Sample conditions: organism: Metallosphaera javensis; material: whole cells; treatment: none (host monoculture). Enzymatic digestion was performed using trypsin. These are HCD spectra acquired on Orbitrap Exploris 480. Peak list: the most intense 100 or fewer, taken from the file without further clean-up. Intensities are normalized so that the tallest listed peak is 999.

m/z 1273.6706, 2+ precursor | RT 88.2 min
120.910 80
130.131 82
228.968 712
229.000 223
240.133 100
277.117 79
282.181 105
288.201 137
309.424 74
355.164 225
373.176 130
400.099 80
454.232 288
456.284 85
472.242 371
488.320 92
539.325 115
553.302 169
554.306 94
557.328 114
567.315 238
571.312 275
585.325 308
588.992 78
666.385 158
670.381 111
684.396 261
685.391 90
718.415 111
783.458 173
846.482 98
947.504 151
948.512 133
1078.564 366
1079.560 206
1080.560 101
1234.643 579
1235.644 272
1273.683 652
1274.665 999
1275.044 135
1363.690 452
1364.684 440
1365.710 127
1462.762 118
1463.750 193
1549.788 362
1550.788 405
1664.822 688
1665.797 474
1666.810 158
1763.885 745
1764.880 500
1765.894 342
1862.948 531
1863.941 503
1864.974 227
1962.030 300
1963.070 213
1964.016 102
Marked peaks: 288.201 y2 | 454.232 b5-H2O | 472.242 b5 | 488.320 y4 | 557.328 a6 | 567.315 b6-H2O | 585.325 b6 | 666.385 b7-H2O | 684.396 b7 | 718.415 y6 | 783.458 b8 | 846.482 y7 | 947.504 y8 | 948.512 y8 M+1 | 1078.564 y9 | 1079.560 y9 M+1 | 1080.560 y9 M+2 | 1234.643 y11 | 1235.644 y11 M+1 | 1273.683 parent++ | 1363.690 y12 | 1364.684 y12 M+1 | 1462.762 y13 | 1549.788 y14 | 1550.788 y14 M+1 | 1664.822 y15 | 1763.885 y16 | 1764.880 y16 M+1 | 1765.894 y16 M+2 | 1862.948 y17 | 1863.941 y17 M+1 | 1962.030 y18
Shortlist: {"VLDGSIVVVDSVEGVMTQTETVLR": "99%"}
Elemental formula: C109H188N28O39S
Precursor mass error: -1.7 ppm
Bond coverage: 15 of 23
Precursor neutral mass: 2545.327 Da
Stretches of unproven order: V1-S5, G14-V15, T19-E20, T21-V22, L23-R24